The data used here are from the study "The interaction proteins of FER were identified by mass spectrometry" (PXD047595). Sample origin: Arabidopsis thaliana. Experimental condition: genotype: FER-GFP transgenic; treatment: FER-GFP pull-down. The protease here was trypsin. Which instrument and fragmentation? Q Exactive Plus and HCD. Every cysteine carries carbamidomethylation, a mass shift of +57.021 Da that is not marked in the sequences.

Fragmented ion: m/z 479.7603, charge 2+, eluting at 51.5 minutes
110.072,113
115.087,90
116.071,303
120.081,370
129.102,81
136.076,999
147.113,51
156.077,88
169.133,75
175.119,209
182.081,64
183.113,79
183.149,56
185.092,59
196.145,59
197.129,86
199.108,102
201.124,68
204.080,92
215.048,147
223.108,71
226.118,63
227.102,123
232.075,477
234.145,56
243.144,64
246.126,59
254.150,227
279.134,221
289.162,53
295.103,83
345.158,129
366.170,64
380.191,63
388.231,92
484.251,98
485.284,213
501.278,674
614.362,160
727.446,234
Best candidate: ACLLPGATR
Assignment confidence: very high
Modified residues: only the fixed ones | Error: -0.6 ppm | Bond coverage: 4 of 8 | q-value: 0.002 | Source protein: Small ribosomal subunit protein uS14c (rps14, P56804) | Species: Arabidopsis thaliana | Measured neutral mass: 957.506 Da | Specificity: one end was not made by the enzyme | Residues whose order the peaks leave open: A1-C2, P5-T8
Explained peaks:
501.278,y5
232.075,b2
727.446,y7
175.119,y1
614.362,y6
345.158,b3
484.251,y5-NH3
204.080,a2
226.118,PGA internal